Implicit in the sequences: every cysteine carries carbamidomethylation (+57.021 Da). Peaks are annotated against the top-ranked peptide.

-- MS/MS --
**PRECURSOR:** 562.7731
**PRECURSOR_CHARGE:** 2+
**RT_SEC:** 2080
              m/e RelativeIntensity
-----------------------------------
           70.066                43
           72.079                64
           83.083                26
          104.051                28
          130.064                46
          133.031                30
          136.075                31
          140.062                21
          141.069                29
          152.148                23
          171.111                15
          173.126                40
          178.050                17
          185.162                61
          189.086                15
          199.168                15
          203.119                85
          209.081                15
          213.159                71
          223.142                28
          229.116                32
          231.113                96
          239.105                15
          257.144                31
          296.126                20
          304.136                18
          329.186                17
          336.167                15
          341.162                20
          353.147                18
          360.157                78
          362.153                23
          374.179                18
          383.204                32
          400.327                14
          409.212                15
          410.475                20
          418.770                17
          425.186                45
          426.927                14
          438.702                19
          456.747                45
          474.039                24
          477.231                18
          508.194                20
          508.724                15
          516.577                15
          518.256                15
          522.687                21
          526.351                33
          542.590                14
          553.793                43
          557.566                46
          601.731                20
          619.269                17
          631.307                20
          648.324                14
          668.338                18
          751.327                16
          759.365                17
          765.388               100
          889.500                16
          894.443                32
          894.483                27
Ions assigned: nothing assigned
Rank 1: no reliable match

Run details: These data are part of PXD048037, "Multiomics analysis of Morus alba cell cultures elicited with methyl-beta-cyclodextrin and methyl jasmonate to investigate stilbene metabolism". The sample was sourced from Morus alba. The sample: material: suspension culture cells; extract: total protein, phenol extraction, tryptic digest. The sample was digested using trypsin. The spectra come from 6550 iFunnel Q-TOF LC/MS, and fragmentation was by CID.